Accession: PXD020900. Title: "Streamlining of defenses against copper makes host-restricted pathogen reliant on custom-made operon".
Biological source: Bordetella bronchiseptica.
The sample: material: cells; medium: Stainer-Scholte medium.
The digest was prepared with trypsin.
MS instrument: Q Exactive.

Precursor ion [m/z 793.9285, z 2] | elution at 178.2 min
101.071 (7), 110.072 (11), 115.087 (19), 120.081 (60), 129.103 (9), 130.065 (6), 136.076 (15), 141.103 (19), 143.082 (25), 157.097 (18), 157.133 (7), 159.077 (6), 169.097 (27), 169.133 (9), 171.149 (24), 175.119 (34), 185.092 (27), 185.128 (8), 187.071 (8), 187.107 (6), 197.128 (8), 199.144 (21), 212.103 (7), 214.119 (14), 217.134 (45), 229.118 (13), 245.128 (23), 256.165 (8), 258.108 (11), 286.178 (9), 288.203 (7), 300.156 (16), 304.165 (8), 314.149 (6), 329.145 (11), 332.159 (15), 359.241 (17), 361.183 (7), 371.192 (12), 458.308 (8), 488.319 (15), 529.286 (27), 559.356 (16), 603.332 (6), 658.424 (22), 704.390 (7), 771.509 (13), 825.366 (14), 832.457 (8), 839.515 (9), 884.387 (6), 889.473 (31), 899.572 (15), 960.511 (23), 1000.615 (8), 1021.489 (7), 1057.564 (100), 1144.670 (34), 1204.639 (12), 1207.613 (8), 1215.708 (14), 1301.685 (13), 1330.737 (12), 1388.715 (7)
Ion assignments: 120.08 F immonium | 171.15 a2 | 175.12 y1 | 199.14 b2 | 286.18 b3 | 314.15 int. SPF-H2O | 332.16 int. SPF | 488.32 y4 | 529.29 y11++ | 704.39 y6 | 832.46 y8 | 889.47 y9 | 960.51 y10 | 1057.56 y11 | 1204.64 y12 | 1301.69 y13 | 1388.72 y14
Top candidate: VVSPFPAGGATDVLTR
Confidence: 99%
Calculated mass: 1585.8464 Da; Share of listed intensity explained: 40%; Backbone bonds with an ion: 10 of 15; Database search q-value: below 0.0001; Residues whose order the peaks leave open: G9-A10, T11-D12, V13-T15
Likely co-fragmented peptide: AALDASGTQIVTVAIR, 2+, precursor 793.45. Ions: 143.08 b2 | 256.17 b3 | 288.20 y2 | 359.24 y3 | 371.19 b4 | 458.31 y4 | 559.36 y5 | 658.42 y6 | 771.51 y7 | 899.57 y8 | 1000.62 y9 | 1144.67 y11 | 1215.71 y12 | 1330.74 y13